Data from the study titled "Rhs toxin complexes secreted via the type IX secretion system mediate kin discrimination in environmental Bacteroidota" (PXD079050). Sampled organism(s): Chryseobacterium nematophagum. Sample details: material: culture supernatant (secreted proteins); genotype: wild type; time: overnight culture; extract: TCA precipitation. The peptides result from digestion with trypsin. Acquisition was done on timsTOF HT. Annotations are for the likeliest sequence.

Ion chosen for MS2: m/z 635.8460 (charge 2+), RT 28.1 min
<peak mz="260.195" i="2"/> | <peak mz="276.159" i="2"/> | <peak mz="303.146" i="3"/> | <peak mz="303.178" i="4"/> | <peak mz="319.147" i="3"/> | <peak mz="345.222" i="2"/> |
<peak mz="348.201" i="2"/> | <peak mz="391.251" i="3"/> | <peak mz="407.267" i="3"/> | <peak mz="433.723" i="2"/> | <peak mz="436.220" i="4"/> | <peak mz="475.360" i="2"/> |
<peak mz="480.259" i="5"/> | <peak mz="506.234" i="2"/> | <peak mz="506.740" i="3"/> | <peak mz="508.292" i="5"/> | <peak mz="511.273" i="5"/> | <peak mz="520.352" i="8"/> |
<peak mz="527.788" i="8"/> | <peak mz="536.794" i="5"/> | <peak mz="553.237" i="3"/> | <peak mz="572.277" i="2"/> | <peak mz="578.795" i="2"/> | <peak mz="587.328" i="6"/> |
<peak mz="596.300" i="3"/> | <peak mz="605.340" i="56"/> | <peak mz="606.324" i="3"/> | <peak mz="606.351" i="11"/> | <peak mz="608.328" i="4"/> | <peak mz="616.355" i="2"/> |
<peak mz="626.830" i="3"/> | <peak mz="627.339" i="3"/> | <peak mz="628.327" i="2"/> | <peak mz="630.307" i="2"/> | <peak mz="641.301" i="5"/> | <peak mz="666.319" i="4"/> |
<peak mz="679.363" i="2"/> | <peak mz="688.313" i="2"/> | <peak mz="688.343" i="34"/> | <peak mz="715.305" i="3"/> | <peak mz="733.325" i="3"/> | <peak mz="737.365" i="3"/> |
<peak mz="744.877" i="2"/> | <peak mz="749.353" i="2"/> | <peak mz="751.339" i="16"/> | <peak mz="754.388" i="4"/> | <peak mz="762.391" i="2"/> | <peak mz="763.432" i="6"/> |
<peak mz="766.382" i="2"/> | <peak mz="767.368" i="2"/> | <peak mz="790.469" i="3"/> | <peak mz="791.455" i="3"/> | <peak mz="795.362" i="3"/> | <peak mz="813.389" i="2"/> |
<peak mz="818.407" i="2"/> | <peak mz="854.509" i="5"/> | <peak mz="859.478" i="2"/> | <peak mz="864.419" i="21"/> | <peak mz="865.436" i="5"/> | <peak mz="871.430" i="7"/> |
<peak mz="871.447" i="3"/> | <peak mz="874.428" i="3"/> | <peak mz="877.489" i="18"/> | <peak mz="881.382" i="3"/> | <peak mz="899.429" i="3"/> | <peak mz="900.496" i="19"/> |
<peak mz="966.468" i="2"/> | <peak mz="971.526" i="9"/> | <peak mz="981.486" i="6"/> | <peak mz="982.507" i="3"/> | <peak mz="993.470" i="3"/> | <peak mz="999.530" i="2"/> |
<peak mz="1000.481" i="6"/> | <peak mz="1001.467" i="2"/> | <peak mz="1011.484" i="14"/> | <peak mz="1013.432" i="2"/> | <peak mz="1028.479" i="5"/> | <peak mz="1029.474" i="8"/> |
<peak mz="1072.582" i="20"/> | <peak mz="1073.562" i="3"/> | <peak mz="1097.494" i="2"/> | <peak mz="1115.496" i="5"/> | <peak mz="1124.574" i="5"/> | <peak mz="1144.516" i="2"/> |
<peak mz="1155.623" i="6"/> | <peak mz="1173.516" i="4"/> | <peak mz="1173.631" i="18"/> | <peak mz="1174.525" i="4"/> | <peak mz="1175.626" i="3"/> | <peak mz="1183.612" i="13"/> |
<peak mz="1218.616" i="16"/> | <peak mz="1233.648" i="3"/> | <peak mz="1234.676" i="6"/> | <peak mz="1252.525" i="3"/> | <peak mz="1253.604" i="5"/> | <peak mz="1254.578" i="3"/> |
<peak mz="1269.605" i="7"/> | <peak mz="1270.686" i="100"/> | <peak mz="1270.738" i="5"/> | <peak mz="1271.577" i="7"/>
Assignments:
| m/z | ion |
|---|---|
| 260.195 | y2 |
| 407.267 | y3 |
| 520.352 | y4 |
| 763.432 | y6 |
| 900.496 | y7 |
| 971.526 | y8 |
| 1072.582 | y9 |
| 536.794 | y9^2+ |
| 1173.631 | y10 |
| 587.328 | y10^2+ |
| 751.339 | b7 |
| 864.419 | b8 |
| 1011.484 | b9 |
| 1124.574 | b10 |
| 527.788 | y9-H2O^2+ |
| 1155.623 | y10-H2O |
| 578.795 | y10-NH3^2+ |
| 733.325 | b7-H2O |
| 993.470 | b9-H2O |
| 626.830 | precursor-H2O^2+ |
| 627.339 | precursor-NH3^2+ |
| 1270.686 | precursor |
Possible peptides:
- PTTAHQDIFIK [0.99]
Modified residues: none
Elemental formula: C58H91N15O17
Theoretical neutral mass: 1269.6717 Da
Intensity explained: 41%
Backbone bonds with an ion: 9 of 10
Precursor neutral mass: 1269.677 Da